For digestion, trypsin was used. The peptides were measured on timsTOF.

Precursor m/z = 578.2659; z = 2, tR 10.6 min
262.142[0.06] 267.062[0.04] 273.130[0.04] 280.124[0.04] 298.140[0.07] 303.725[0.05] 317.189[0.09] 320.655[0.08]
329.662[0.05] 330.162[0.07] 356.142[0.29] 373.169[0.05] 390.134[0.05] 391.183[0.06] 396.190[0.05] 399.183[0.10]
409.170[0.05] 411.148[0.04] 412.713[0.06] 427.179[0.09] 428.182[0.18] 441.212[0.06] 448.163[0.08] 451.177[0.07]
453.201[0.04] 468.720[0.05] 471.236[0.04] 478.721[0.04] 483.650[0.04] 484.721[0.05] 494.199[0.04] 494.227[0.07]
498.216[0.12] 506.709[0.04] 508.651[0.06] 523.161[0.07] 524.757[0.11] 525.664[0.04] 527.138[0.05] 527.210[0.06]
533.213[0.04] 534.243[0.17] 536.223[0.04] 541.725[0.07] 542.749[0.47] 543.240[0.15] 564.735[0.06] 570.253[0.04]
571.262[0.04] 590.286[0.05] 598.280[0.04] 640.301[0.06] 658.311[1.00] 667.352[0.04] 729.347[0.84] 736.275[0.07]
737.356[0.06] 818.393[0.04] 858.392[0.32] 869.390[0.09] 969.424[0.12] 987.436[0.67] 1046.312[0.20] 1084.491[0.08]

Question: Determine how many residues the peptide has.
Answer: A total of 11 residues.

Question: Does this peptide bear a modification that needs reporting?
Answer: None to report.

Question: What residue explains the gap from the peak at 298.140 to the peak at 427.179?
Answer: Measured gap 129.039 versus residue mass 129.043: a match to glutamate (E).

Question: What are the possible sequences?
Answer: APEEAPEDAAR
Estimated probability: 0.99

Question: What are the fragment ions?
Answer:
280.124,b3-H2O
298.140,b3
317.189,y3
320.655,y6-H2O(2+)
329.662,y6(2+)
356.142,internal PEE
409.170,b4-H2O
427.179,b4
494.227,y9(2+)
498.216,b5
534.243,y10-NH3(2+)
542.749,y10(2+)
640.301,y6-H2O
658.311,y6
729.347,y7
858.392,y8
969.424,y9-H2O
987.436,y9
1084.491,y10

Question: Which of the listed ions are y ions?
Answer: y3, y6, y7, y8, y9 and y10.

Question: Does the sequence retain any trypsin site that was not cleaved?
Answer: None were missed.